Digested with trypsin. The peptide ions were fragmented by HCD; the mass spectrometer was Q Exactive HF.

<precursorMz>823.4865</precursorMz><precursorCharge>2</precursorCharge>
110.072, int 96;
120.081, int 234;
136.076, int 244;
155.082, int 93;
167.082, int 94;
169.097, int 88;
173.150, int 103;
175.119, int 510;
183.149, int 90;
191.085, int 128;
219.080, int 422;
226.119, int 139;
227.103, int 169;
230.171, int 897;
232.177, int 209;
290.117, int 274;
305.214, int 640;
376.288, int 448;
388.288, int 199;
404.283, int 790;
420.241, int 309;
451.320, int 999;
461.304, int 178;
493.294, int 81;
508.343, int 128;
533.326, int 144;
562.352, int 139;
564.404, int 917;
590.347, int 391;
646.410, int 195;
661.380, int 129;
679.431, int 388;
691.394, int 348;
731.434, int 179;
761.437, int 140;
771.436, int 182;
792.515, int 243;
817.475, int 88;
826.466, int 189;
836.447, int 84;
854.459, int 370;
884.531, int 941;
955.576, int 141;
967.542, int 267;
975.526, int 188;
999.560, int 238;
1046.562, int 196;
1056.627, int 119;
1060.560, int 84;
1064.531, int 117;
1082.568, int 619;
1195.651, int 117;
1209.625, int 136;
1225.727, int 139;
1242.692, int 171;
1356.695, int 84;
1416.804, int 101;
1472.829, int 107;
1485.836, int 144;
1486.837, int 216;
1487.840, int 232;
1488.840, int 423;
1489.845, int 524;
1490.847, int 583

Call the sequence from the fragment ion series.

The 2+ precursor at m/z 823.4865 corresponds to a neutral mass of 1644.958 Da.

The y series goes from the C-terminus, and its starting value is water plus a proton (19.018):
y1 451.320: +432.302 = K(+304.21)
y2 564.404: +113.084 = L/I
y3 679.431: +115.027 = D
y4 792.515: +113.084 = L/I
y5 955.576: +163.061 = Y
y6 1056.627: +101.051 = T
y(n) 1242.692: +186.065 = a gap that may be W, or A + D, or E + G (this step gives no order)
Final y -> MH+: 403.27 = V with the terminal +304.21

The b-ion series, read from the N-terminus, with a start of 1.007 (one proton):
b1 404.283: +403.276 = V with the terminal +304.21
b2 461.304: +57.021 = G
b3 590.347: +129.043 = E
b4 691.394: +101.047 = T
b5 854.459: +163.065 = Y
b6 967.542: +113.083 = L/I
b7 1082.568: +115.026 = D
b8 1195.651: +113.083 = L/I
The last b ion falls 432.30 short of MH+ minus water, which corresponds to K(+304.21)

The peptide that matches is (tmtpro)-VGETYLDLK(tmtpro), with a calculated mass of 1644.958 Da. The steps do not tell L from I, so the letters chosen there are not shown by the ladders.

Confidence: very strong
What each peak is:
- y1 +K(tmtpro), 451.320
- y2 +L, 564.404
- y3 +D, 679.431
- y4 +L, 792.515
- y5 +Y, 955.576
- y6 +T, 1056.627
- y8 +GE, 1242.692
- b1 +(tmtpro)-V, 404.283
- b2 +G, 461.304
- b3 +E, 590.347
- b4 +T, 691.394
- b5 +Y, 854.459
- b6 +L, 967.542
- b7 +D, 1082.568
- b8 +L, 1195.651
- b5-H2O, 836.447
- a1, 376.288
- a3, 562.352
- a5, 826.466
- imm. Y, 136.076
- tag ion, 305.214